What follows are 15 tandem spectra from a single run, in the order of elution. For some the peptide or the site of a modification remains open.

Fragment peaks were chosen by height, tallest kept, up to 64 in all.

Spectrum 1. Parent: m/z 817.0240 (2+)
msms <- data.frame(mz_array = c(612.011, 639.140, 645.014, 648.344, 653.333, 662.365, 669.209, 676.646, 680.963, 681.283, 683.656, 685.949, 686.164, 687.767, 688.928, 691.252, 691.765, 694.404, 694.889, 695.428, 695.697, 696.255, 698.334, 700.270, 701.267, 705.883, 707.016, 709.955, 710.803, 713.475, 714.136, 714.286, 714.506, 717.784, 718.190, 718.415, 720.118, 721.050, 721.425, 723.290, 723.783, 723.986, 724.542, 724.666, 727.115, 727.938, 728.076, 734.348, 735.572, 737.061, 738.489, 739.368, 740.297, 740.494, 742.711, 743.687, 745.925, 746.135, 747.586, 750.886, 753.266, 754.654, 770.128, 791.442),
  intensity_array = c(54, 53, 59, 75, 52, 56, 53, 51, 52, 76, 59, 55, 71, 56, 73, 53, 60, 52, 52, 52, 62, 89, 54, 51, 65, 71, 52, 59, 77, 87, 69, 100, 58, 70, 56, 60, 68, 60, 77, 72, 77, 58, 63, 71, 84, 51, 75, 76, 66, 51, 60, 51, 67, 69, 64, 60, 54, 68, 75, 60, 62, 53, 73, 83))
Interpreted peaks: none
Sequences that fit: unknown

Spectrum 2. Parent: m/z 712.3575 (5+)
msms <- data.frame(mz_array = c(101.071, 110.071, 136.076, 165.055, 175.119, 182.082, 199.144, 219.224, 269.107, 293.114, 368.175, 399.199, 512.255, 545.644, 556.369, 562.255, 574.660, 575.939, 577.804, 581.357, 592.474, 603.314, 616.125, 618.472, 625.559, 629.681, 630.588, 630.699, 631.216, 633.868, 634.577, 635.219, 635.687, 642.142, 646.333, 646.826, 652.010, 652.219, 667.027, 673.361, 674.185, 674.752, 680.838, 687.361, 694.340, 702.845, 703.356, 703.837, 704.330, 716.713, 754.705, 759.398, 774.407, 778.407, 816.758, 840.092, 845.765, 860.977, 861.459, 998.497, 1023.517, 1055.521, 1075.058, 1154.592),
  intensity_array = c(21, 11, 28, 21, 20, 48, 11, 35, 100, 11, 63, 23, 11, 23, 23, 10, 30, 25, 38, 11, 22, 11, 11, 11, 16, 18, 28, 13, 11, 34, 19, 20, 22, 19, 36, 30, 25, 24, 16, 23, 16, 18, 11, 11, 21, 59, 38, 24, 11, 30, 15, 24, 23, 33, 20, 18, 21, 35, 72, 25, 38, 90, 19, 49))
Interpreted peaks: none
Sequences that fit: unassigned

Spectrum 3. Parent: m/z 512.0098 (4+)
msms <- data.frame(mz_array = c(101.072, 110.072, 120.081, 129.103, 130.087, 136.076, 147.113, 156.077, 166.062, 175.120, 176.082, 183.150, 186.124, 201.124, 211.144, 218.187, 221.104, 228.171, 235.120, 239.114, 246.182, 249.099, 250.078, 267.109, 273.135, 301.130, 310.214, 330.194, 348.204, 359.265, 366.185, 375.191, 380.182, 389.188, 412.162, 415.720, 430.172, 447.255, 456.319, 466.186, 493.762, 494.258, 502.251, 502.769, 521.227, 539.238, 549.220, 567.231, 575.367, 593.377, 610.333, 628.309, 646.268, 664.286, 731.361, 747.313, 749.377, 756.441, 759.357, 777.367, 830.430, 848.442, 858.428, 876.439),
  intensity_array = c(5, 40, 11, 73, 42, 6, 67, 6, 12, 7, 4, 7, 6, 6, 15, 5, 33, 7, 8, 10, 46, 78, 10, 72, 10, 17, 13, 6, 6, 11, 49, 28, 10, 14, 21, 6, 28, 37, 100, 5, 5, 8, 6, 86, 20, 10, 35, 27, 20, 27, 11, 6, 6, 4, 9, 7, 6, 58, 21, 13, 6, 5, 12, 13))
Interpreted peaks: none
Sequences that fit: unidentified
Seems to contain ions of: EHYHPLVK (2+), giving 147.113 (y1); 246.182 (y2); 267.109 (b2); 359.265 (y3); 430.172 (b3); 456.319 (y4); 567.231 (b4); 593.377 (y5); 664.286 (b5); 756.441 (y6); 777.367 (b6); 876.439 (b7)

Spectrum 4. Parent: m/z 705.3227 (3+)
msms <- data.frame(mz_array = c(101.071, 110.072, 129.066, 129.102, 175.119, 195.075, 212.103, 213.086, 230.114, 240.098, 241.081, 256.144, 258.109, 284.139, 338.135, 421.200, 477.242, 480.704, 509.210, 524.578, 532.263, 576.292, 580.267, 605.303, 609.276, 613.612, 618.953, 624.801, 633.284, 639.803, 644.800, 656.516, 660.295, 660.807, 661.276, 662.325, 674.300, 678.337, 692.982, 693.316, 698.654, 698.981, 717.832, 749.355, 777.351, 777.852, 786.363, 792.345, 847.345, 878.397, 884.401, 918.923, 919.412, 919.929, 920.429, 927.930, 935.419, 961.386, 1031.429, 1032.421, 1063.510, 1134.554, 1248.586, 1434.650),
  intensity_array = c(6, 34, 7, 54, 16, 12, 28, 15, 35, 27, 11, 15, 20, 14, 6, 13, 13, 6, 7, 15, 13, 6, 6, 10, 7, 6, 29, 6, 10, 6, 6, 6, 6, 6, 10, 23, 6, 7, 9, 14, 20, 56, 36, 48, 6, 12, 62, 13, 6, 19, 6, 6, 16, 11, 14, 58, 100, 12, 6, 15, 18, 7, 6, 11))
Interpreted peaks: none
Sequences that fit: no reliable match

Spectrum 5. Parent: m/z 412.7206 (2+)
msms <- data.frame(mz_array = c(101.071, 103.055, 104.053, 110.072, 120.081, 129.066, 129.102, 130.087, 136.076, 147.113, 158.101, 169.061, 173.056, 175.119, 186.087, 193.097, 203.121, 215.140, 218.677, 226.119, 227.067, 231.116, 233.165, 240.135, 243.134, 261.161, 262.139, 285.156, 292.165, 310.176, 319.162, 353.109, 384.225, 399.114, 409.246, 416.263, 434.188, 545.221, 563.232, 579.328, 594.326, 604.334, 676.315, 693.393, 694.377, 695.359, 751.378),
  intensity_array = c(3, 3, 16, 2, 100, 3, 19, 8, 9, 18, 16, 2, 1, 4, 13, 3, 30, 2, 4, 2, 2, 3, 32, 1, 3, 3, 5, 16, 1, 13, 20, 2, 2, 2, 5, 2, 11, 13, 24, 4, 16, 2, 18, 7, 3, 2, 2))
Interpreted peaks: 147.113 (y1 +K); 310.176 (y2 +Y); 409.246 (y3 +V); 594.326 (y5 +GQ); 693.393 (y6 +V); 231.116 (b2 +MV); 129.102 (y1-H2O); 130.087 (y1-NH3); 292.165 (y2-H2O); 203.121 (a2); 285.156 (VGQ internal); 384.225 (VGQV internal); 101.071 (immonium Q); 104.053 (immonium M); 136.076 (immonium Y)
Sequences that fit:
1) MVGQVYK, probability 0.90
Formula: C37H61N9O10S; Theoretical neutral mass: 823.4262 Da; Precursor error: +0.5 ppm

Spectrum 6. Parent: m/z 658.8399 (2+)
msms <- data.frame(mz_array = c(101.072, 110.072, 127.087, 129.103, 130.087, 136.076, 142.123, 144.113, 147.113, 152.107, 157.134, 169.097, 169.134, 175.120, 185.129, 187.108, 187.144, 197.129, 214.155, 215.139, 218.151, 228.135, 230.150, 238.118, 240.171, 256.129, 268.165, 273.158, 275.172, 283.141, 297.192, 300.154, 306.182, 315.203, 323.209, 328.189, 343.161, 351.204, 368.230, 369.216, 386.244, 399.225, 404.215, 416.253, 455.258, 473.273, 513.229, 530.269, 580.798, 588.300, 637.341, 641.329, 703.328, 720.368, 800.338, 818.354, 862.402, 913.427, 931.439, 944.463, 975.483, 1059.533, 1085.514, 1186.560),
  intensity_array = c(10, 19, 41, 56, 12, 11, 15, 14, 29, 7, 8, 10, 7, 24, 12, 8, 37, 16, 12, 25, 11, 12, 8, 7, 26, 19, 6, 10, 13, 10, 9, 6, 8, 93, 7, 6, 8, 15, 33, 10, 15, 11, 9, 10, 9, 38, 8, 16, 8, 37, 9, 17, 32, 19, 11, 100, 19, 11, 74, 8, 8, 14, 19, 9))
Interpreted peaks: 147.113 (y1 +K); 931.439 (y8); 1059.533 (y9 +K); 530.269 (y9 2+); 386.244 (b3 +KEK); 129.103 (y1-H2O); 130.087 (y1-NH3); 913.427 (y8-H2O); 368.230 (b3-H2O); 369.216 (b3-NH3); 230.150 (a2); 101.072 (immonium Q)
Sequences that fit:
1) KEKEPAQETEK, probability 0.40

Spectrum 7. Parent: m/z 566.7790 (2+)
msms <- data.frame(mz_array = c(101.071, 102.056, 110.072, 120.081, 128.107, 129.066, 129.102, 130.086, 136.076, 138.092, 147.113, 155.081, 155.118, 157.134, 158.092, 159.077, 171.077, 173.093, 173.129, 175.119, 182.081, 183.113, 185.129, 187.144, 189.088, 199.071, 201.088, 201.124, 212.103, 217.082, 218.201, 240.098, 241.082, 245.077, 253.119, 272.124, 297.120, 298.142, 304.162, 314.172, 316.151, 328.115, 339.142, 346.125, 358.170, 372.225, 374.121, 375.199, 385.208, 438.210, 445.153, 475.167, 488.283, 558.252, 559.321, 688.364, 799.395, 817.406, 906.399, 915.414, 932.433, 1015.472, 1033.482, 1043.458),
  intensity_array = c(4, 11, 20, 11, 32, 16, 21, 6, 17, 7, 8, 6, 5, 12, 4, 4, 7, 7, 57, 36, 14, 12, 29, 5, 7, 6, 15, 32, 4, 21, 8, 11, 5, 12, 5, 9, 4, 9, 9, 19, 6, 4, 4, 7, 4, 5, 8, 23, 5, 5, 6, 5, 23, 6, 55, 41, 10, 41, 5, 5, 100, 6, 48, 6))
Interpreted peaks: none
Sequences that fit: no peptide assigned

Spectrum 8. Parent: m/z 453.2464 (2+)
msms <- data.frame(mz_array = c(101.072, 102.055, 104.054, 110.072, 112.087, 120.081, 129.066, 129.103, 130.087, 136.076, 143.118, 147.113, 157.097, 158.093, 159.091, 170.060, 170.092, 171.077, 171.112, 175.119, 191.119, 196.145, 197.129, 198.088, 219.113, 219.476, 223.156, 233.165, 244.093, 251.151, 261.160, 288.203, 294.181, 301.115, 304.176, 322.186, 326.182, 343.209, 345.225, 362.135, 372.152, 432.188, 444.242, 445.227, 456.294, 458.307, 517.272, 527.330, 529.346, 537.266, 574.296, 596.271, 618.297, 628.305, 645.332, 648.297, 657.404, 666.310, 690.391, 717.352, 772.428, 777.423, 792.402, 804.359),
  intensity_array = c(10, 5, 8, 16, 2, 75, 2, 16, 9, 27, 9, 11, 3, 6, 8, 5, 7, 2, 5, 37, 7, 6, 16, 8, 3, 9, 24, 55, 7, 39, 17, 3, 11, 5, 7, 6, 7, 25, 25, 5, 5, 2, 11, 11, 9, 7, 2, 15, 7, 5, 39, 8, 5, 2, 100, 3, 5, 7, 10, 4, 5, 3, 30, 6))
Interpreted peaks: 175.119 (y1 +R); 345.225 (y3 +AV); 517.272 (y5 +GD); 574.296 (y6 +G); 645.332 (y7 +A); 792.402 (y8 +F); 261.160 (b2 +IF); 158.093 (y1-NH3); 628.305 (y7-NH3); 233.165 (a2); 444.242 (prec-H2O 2+); 101.072 (AG-CO internal); 129.066 (AG internal); 143.118 (AV-CO internal); 171.112 (AV internal); 191.119 (FA-CO internal); 219.113 (FA internal); 244.093 (GDA internal); 301.115 (AGGD internal); 112.087 (immonium R-NH3); 120.081 (immonium F)
Sequences that fit:
1) IFAGGDAVR, probability 0.95
Formula: C40H64N12O12; Theoretical neutral mass: 904.4767 Da; Precursor error: +1.7 ppm

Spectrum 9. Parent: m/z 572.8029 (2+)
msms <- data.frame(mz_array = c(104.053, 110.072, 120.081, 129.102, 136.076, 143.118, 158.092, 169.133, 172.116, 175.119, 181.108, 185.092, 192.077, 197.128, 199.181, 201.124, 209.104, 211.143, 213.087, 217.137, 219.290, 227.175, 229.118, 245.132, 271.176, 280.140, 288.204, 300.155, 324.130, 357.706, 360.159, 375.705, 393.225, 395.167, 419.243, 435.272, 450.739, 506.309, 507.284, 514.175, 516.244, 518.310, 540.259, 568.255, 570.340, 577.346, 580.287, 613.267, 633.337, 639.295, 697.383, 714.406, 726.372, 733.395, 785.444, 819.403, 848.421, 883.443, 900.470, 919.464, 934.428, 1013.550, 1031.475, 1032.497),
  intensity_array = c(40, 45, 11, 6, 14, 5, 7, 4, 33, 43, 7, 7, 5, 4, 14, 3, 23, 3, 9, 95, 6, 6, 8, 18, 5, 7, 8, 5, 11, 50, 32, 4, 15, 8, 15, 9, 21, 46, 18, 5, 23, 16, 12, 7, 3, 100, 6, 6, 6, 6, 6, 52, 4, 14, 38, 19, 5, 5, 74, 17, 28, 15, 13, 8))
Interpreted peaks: 175.119 (y1 +R); 785.444 (y7); 393.225 (y7 2+); 900.470 (y8 +D); 450.739 (y8 2+); 1013.550 (y9 +L); 507.284 (y9 2+); 245.132 (b2 +ML); 360.159 (b3 +D); 158.092 (y1-NH3); 883.443 (y8-NH3); 568.255 (b5-NH3); 217.137 (a2); 104.053 (immonium M)
Sequences that fit:
1) MLDPQGTRAR, probability 0.30

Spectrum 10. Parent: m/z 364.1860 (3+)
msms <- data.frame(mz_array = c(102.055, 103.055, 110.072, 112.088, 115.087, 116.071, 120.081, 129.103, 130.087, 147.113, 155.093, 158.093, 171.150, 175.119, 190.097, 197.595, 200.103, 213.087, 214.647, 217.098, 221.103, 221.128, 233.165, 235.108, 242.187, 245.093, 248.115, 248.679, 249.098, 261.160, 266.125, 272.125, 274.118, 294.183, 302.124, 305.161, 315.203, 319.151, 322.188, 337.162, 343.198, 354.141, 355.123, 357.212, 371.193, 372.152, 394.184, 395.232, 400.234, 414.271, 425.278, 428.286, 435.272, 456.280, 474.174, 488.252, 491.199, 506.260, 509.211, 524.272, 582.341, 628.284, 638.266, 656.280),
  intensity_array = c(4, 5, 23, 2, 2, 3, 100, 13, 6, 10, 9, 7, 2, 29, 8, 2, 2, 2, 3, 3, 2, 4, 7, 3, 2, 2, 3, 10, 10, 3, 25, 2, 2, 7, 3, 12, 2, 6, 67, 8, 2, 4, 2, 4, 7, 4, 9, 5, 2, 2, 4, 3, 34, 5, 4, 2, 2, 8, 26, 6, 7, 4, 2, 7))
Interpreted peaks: none
Sequences that fit: no confident match

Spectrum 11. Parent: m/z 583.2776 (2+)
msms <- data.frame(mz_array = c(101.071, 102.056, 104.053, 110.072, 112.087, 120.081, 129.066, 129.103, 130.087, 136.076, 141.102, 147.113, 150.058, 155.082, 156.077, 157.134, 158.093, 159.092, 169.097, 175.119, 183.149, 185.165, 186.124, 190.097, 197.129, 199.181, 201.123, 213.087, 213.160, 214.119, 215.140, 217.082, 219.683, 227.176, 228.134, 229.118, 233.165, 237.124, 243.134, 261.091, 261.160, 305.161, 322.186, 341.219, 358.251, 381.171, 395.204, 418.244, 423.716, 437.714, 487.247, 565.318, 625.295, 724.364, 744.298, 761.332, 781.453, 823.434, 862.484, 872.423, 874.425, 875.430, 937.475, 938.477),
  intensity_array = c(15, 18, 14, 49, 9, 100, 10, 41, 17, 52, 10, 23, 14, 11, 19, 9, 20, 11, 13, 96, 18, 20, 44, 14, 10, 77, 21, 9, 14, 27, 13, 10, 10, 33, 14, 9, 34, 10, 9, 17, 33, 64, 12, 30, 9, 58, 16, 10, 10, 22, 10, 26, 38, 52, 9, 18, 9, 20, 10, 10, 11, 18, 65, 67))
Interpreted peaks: none
Sequences that fit: unknown

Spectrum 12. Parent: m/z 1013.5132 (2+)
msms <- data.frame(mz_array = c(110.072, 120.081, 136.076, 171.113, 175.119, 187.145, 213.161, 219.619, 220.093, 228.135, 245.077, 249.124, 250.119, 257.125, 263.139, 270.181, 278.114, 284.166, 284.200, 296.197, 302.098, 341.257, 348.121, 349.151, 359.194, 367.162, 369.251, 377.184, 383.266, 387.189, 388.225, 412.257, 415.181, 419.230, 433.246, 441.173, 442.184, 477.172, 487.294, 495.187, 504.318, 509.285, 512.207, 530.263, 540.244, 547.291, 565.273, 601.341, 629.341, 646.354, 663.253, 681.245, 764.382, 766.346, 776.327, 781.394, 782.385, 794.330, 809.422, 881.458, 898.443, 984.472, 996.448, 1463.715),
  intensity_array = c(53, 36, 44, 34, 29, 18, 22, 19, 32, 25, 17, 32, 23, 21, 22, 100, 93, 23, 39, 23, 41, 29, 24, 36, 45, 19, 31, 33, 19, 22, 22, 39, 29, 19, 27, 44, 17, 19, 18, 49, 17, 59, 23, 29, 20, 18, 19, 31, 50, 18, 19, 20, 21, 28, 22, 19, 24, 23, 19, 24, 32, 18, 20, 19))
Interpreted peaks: none
Sequences that fit: unknown

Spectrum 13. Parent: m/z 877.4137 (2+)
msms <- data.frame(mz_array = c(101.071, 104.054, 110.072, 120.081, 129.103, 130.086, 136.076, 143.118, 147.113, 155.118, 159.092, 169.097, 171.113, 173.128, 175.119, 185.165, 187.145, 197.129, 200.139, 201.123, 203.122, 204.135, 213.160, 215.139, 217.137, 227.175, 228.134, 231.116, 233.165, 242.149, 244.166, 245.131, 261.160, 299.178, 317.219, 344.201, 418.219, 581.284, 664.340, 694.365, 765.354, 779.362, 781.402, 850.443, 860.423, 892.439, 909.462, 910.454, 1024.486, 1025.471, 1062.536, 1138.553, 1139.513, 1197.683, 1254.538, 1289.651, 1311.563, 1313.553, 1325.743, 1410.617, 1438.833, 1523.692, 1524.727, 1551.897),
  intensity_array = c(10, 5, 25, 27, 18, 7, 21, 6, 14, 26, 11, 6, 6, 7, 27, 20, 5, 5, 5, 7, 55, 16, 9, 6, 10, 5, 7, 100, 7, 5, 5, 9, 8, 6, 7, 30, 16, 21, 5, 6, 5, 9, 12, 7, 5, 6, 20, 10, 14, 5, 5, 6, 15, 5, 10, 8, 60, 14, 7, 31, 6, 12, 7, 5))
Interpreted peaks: none
Sequences that fit: unassigned

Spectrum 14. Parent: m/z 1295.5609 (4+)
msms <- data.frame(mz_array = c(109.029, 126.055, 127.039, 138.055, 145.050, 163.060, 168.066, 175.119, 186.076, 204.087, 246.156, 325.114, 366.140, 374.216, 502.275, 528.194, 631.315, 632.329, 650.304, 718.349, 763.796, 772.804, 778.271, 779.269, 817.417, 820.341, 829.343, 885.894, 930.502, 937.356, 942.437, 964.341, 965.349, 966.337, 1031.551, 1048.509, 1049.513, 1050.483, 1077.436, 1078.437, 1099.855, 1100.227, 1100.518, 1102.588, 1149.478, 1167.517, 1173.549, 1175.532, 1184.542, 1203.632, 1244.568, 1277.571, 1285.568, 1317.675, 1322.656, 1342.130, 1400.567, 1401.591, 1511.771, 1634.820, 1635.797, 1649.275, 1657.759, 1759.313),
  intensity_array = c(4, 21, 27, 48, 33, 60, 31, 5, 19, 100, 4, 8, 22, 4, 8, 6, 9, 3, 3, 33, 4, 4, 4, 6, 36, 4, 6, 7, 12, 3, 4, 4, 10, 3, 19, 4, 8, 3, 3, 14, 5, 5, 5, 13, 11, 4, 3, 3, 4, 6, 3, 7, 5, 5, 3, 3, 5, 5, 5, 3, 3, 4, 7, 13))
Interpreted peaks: none
Sequences that fit: none found

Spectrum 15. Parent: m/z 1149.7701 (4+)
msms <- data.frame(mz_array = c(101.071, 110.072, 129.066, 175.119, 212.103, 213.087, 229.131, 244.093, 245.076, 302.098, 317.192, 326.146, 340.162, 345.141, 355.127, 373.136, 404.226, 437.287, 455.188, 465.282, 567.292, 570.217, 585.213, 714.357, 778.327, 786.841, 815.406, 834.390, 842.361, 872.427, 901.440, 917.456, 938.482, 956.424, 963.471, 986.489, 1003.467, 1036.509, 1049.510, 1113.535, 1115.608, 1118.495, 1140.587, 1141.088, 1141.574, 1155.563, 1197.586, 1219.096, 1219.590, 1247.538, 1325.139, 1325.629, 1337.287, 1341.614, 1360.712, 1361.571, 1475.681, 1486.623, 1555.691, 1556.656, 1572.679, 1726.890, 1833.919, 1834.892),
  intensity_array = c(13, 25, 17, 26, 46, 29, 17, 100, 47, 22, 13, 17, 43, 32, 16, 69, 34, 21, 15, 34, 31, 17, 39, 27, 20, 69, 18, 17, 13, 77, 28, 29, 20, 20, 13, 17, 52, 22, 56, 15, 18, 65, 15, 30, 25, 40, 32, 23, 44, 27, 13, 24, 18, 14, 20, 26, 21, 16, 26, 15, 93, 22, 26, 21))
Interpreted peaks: none
Sequences that fit: unknown

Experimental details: Digestion enzyme: trypsin. The instrument was Q Exactive.